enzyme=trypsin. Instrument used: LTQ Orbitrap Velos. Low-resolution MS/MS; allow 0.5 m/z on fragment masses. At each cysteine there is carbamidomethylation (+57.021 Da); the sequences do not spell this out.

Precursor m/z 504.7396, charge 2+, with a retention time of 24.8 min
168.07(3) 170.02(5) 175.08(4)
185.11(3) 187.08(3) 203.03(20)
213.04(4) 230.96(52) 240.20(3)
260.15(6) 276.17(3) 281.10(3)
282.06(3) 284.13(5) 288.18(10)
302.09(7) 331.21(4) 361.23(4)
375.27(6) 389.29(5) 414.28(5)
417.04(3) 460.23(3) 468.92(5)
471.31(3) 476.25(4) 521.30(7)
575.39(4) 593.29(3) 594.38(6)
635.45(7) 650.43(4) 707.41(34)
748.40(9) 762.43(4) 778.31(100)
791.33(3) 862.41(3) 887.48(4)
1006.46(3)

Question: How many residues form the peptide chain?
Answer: 9 residues in total.

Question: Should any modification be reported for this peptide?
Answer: No, there is none to report.

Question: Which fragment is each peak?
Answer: [(260.15, "y2"), (361.23, "y3"), (521.30, "y4"), (650.43, "y5"), (707.41, "y6"), (778.31, "y7"), (230.96, "b2"), (302.09, "b3"), (862.41, "b8"), (213.04, "b2-18"), (284.13, "b3-18"), (203.03, "a2"), (331.21, "a4"), (460.23, "a5")]

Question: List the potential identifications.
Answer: TEAGECTLK, probability 0.99

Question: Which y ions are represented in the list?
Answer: y2, y3, y4, y5, y6 and y7.